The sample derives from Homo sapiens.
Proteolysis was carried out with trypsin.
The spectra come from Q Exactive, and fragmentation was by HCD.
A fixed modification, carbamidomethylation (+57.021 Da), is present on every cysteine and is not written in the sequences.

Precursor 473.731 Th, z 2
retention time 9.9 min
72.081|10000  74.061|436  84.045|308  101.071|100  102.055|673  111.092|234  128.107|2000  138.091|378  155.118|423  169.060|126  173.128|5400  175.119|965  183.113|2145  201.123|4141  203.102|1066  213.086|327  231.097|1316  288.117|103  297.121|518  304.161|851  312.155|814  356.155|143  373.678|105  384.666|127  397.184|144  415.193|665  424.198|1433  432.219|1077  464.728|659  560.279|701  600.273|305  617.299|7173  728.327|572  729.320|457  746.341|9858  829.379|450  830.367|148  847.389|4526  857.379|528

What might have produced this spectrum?
VTEGQQER 0.99

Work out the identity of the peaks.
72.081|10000[immonium V]  74.061|436[immonium T]  84.045|308[immonium E-H2O]  101.071|100[immonium Q]  102.055|673[immonium E]  111.092|234[n/a]  128.107|2000[n/a]  138.091|378[n/a]  155.118|423[n/a]  169.060|126[n/a]  173.128|5400[a(2)+]  175.119|965[y(1)+]  183.113|2145[b(2)-H2O+]  201.123|4141[b(2)+]  203.102|1066[int TE-CO]  213.086|327[int TE-H2O]  231.097|1316[int TE]  288.117|103[int TEG]  297.121|518[n/a]  304.161|851[y(2)+]  312.155|814[b(3)-H2O+]  356.155|143[n/a]  373.678|105[y(6)++]  384.666|127[n/a]  397.184|144[n/a]  415.193|665[y(3)-NH3+]  424.198|1433[y(7)++]  432.219|1077[y(3)+]  464.728|659[parent-H2O++]  560.279|701[y(4)+]  600.273|305[y(5)-NH3+]  617.299|7173[y(5)+]  728.327|572[y(6)-H2O+]  729.320|457[y(6)-NH3+]  746.341|9858[y(6)+]  829.379|450[y(7)-H2O+]  830.367|148[y(7)-NH3+]  847.389|4526[y(7)+]  857.379|528[n/a]